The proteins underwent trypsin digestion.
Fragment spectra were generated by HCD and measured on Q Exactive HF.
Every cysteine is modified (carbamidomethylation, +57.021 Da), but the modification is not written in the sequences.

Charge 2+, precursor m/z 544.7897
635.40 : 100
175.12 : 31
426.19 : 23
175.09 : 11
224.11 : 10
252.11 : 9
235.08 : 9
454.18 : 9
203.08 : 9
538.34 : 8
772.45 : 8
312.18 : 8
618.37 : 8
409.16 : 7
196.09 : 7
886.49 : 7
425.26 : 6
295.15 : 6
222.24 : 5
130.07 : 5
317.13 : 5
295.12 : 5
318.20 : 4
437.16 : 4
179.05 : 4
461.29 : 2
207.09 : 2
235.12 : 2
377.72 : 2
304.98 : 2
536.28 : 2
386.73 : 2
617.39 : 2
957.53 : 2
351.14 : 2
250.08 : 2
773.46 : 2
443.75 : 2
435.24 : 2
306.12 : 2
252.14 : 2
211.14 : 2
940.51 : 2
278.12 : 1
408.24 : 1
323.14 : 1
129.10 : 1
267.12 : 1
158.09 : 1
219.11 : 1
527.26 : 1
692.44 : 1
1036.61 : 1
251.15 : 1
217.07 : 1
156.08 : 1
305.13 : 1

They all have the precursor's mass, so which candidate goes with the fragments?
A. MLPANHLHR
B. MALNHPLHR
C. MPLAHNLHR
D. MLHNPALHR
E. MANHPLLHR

(E)

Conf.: 0.99
Ions assigned:
| m/z | ion |
|---|---|
| 175.12 | y1 |
| 312.18 | y2 |
| 425.26 | y3 |
| 538.34 | y4 |
| 635.40 | y5 |
| 318.20 | y5^2 |
| 772.45 | y6 |
| 386.73 | y6^2 |
| 886.49 | y7 |
| 443.75 | y7^2 |
| 957.53 | y8 |
| 203.08 | b2 |
| 317.13 | b3 |
| 454.18 | b4 |
| 158.09 | y1-17 |
| 295.15 | y2-17 |
| 408.24 | y3-17 |
| 618.37 | y5-17 |
| 435.24 | y7-17^2 |
| 940.51 | y8-17 |
| 437.16 | b4-17 |
| 267.12 | b5-18^2 |
| 175.09 | a2 |
| 426.19 | a4 |
| 536.28 | p-17^2 |
| 211.14 | PL internal |
| 224.11 | NH-28 internal |
| 235.12 | HP internal |
| 251.15 | LH internal |
| 252.11 | NH internal |
| 323.14 | ANH internal |
| 461.29 | HPLL internal |